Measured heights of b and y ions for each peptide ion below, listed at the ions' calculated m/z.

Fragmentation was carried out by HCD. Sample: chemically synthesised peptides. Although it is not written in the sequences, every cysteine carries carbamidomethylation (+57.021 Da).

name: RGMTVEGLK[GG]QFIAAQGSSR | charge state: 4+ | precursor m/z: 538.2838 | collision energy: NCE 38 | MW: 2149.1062
173.089:8 "b_3^2"
175.119:23 "y_1"
262.151:8 "y_2"
303.154:3 "y_6^2"
349.183:11 "y_3"
366.179:5 "b_7^2"
406.204:85 "y_4"
446.218:34 "b_4"
534.263:59 "y_5"
543.790:6 "b_9^2"
545.286:41 "b_5"
605.300:64 "y_6"
607.819:6 "b_10^2"
646.335:10 "y_17^3"
674.329:35 "b_6"
676.337:100 "y_7"
681.353:13 "b_11^2"
731.350:30 "b_7"
737.895:4 "b_12^2"
789.421:13 "y_8"
844.435:66 "b_8"
936.490:11 "y_9"
1064.548:5 "y_10"
1086.572:10 "b_9"

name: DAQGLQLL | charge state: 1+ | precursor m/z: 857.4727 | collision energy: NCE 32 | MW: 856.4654
132.102:16 "y_1"
187.071:13 "b_2"
245.186:2 "y_2"
315.130:23 "b_3"
372.151:100 "b_4"
373.245:10 "y_3"
485.235:53 "b_5"
613.294:22 "b_6"
726.378:21 "b_7"

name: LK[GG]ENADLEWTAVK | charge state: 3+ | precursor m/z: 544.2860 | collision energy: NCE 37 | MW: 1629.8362
147.113:72 "y_1"
246.181:40 "y_2"
300.161:7 "b_4^2"
317.218:58 "y_3"
356.229:27 "b_2"
393.193:6 "b_6^2"
418.266:66 "y_4"
485.272:23 "b_3"
599.315:28 "b_4"
604.345:100 "y_5"
670.352:29 "b_5"
733.388:76 "y_6"
785.379:65 "b_6"
846.472:21 "y_7"
898.463:8 "b_7"
961.499:10 "y_8"
1027.505:8 "b_8"

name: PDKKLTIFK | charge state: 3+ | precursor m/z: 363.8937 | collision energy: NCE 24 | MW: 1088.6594
147.113:23 "y_1"
213.087:27 "b_2"
235.142:19 "b_4^2"
291.684:42 "b_5^2"
294.181:38 "y_2"
341.182:8 "b_3"
342.208:15 "b_6^2"
398.750:19 "b_7^2"
407.265:19 "y_3"
439.297:54 "y_7^2"
469.277:8 "b_4"
472.284:27 "b_8^2"
496.811:100 "y_8^2"
508.313:42 "y_4"
582.361:4 "b_5"
621.397:19 "y_5"
749.492:23 "y_6"
796.493:8 "b_7"

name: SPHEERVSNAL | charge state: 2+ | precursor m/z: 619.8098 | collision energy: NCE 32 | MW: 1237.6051
132.102:3 "y_1"
185.092:5 "b_2"
203.139:3 "y_2"
322.151:5 "b_3"
451.194:1 "b_4"
461.723:1 "b_8^2"
518.744:8 "b_9^2"
527.767:100 "y_9^2"
554.263:6 "b_10^2"
576.294:11 "y_10^2"
659.383:3 "y_6"
736.337:1 "b_6"
788.426:15 "y_7"
835.406:2 "b_7"
917.469:33 "y_8"
1036.481:3 "b_9"
1054.528:17 "y_9"

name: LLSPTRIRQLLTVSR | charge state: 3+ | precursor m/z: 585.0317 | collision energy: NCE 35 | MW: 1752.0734
175.119:100 "y_1"
227.175:75 "b_2"
469.301:50 "b_8^2"
575.351:50 "y_5"
746.472:25 "b_13^2"
763.960:75 "y_13^2"
789.988:25 "b_14^2"

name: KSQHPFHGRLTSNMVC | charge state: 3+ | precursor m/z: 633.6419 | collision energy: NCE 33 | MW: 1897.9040
179.048:100 "y_1"
278.117:16 "y_2"
344.193:2 "b_3"
481.252:25 "b_4"
538.281:1 "b_9^2"
645.347:2 "b_11^2"
688.863:4 "b_12^2"
725.373:3 "b_6"
745.884:99 "b_13^2"
811.404:49 "b_14^2"
860.939:12 "b_15^2"
862.432:2 "b_7"
1037.487:1 "y_9"
1490.761:1 "b_13"